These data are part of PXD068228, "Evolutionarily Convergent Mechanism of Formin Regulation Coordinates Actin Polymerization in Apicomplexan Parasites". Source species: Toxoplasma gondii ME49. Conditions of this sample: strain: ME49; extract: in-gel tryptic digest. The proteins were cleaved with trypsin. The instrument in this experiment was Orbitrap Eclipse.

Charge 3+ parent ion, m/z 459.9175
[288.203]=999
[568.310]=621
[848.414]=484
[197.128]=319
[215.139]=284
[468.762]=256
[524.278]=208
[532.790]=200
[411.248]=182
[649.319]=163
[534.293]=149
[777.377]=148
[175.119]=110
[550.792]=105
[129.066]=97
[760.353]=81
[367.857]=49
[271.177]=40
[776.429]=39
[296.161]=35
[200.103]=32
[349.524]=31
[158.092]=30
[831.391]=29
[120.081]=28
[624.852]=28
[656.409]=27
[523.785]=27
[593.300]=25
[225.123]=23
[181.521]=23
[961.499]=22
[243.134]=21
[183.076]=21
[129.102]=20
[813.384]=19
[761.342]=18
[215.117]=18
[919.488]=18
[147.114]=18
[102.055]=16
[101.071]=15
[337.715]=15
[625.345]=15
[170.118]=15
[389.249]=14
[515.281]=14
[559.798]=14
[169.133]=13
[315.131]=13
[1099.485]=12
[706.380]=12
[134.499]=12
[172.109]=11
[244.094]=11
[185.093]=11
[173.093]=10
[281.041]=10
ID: EIAQDFK[Trimethyl]TDLR
ID confidence: 85%
Order not shown by the fragments: K7-D9
What each peak is: 101.071 (Imm-Q); 102.055 (a1); 120.081 (Imm-F); 158.092 (y1-NH3); 172.109 (internal AQ-CO); 175.119 (y1); 200.103 (internal AQ); 215.139 (a2); 225.123 (b2-H2O); 243.134 (b2); 244.094 (internal QD); 271.177 (y2-NH3); 288.203 (y2); 296.161 (b3-H2O); 315.131 (internal AQD); 337.715 (y5(2+)); 411.248 (y6(2+)); 468.762 (y7(2+)); 523.785 (y8-H2O(2+)); 524.278 (y8-NH3(2+)); 532.790 (y8(2+)); 534.293 (internal DFK[Trimethyl]T); 559.798 (y9-NH3(2+)); 568.310 (y9(2+)); 624.852 (y10(2+)); 656.409 (y5-H2O); 919.488 (y7-NH3)